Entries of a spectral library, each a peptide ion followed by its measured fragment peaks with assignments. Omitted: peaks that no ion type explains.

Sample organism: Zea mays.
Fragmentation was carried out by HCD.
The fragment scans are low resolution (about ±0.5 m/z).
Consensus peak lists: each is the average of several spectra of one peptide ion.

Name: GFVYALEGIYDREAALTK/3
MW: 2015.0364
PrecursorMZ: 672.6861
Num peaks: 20
136.02 46 imm. Y
147.16 19 y1
177.17 77 a2
187.16 17 b2-H2O
205.17 54 b2
230.20 12 y2-H2O
248.21 31 y2
304.23 18 b3
618.82 27 y11 2+
683.57 35 y12 2+
739.96 33 y13 2+
775.67 77 y14 2+
788.61 14 y7
857.21 100 y15 2+
906.78 31 y16 2+
1066.62 19 y9
1067.65 10 y9 13C
1236.76 22 y11
1237.72 13 y11 13C
1365.83 12 y12
Match probability: 99%

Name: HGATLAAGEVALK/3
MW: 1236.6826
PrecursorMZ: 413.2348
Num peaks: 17
147.12 62 y1
195.10 58 b2
260.23 52 y2
266.14 52 b3
331.22 51 y3
349.15 97 b4-H2O
367.22 76 b4
368.22 27 b4 13C
430.35 51 y4
452.31 28 a5
462.30 65 b5-H2O
480.27 100 b5
481.25 22 b5 13C
551.34 87 b6
616.47 84 y6
687.48 55 y7
758.60 20 y8
Match probability: 99%

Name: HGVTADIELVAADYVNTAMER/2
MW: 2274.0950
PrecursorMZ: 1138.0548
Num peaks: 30
136.03 33 imm. Y
175.21 55 y1
195.17 44 b2
276.15 32 b3-H2O
294.24 31 b3
466.27 23 b5
506.39 23 y4
581.38 53 b6
607.45 22 y5
676.51 27 b7-H2O
694.41 39 b7
823.50 39 b8
936.57 33 b9
937.58 23 b9 13C
983.54 53 y8
984.66 27 y8 13C
1035.50 56 b10
1098.52 30 y9
1106.64 32 b11
1129.41 31 parent-H2O 2+
1169.64 51 y10
1170.67 30 y10 13C
1223.62 26 y11-NH3
1240.69 100 y11
1241.61 28 y11 13C
1339.76 48 y12
1340.83 24 y12 13C
1452.85 49 y13
1581.84 51 y14
1694.95 25 y15
Match probability: 99%

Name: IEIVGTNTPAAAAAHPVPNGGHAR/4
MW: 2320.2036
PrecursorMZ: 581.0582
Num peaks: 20
215.27 31 a2
243.23 60 b2
356.29 23 b3
357.25 6 b3 13C
422.33 5 y4-H2O
455.35 6 b4
521.58 10 y10 2+
611.52 8 y6
628.14 12 y13 2+
663.71 21 y14 2+
691.46 5 y7-NH3
699.21 22 y15 2+
708.48 44 y7
747.77 100 y16 2+
798.30 10 y17 2+
904.56 75 y9
934.34 12 y20 2+
1041.63 12 y10
1042.61 9 y10 13C
1112.63 5 y11
Match probability: 99%